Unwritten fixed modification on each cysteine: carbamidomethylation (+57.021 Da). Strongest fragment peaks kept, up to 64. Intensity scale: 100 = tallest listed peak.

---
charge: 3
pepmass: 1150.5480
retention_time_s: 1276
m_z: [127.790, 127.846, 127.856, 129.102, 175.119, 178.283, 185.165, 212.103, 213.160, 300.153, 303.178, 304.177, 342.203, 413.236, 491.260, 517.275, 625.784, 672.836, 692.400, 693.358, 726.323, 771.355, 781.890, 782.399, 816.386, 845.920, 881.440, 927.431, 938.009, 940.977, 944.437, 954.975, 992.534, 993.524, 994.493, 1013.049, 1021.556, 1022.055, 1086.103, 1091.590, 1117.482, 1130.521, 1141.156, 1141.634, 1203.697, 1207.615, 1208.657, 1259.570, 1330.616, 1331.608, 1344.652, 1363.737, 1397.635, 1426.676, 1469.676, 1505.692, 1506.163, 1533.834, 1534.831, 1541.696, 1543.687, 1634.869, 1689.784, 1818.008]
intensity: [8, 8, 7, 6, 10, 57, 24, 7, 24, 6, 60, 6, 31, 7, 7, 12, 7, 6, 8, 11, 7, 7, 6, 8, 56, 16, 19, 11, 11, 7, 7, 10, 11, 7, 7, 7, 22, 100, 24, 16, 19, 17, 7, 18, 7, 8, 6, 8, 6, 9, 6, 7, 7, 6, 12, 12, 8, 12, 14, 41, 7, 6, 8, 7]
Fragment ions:
175.119: y1
185.165: a2
212.103: int PN
213.160: b2
300.153: int EVA
303.178: y2
342.203: b3
517.275: y4
672.836: b14++
726.323: int PNAEWQ
771.355: y13++
781.890: b16++
782.399: b9-H2O
816.386: y7
845.920: b17++
881.440: b18++
927.431: y8-NH3
944.437: y8
954.975: b19++
994.493: b20-H2O++
1130.521: y9
1207.615: b13
1259.570: y10
1330.616: y11
1331.608: y11 isotope
1344.652: b14
1397.635: y25++
1469.676: y27++
1541.696: y13
Shortlist: {"VLEVASGSGQHAAHFAQAFPNAEWQPSDVDQR": 0.99}
Modifications: none
Formula: C151H221N45O49
Calculated monoisotopic mass: 3448.6185 Da
Error: +1.1 ppm
Share of listed intensity explained: 48%
Bond coverage: 18 of 31
Protein's organism: Mus musculus
Neutral mass: 3448.622 Da
Order not shown by the fragments: V1-L2, V4-A5, S6-G7, S8-A13, F15-A16, P20-N21, P26-D28, V29-D30

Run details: The sample material stems from Mus musculus. Conditions of this sample: material: chromatoid body from testis; genotype: Smg6 germ-cell conditional knockout (Ngn3-Cre); extract: DDX4 immunoprecipitation (chromatoid body isolation). The protease used was trypsin. MS instrument: LTQ Orbitrap Elite | fragmentation: HCD.